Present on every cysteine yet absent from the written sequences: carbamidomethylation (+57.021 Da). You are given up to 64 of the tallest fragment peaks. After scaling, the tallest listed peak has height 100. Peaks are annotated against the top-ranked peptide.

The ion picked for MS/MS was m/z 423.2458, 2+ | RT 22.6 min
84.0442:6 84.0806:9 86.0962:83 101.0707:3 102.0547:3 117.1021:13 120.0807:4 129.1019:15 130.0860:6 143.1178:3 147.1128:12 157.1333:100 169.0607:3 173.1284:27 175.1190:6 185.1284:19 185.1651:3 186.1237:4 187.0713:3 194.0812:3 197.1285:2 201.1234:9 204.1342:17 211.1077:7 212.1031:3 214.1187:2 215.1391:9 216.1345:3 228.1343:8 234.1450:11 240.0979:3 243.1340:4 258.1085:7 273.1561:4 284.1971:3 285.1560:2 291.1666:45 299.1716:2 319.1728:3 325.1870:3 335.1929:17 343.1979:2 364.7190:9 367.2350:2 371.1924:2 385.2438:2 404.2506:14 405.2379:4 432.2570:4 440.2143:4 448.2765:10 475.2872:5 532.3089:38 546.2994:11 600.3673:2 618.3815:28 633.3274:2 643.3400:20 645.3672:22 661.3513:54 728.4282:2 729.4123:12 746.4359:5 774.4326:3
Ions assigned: Imm-L/I 86.0962; a2 173.1284; y6 645.3672; y5 546.2994; b2 201.1234; y1 175.1190; y4 432.2570; y3 319.1728
Match: TVVNISGR - probable, 95%
PTMs: none
Error: +0.5 ppm
Explained intensity: 22%
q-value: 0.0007
Stretches of unproven order: T1-V2, S6-G7
Probable second peptide in the scan: ALEGALSGK (2+, m/z 423.24): y1 147.1128; b2 185.1284; y2 204.1342; y3 291.1666; b4 371.1924; y4 404.2506; y5 475.2872; y6 532.3089; y7 661.3513; y8 774.4326

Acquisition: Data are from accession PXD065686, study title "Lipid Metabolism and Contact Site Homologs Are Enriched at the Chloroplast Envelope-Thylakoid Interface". This one is from Lathyrus oleraceus. Experimental condition: material: chloroplast membrane fraction; extract: sucrose gradient membrane fraction, in-gel tryptic digest. Proteolytic enzyme: trypsin. MS/MS acquired on Orbitrap Eclipse.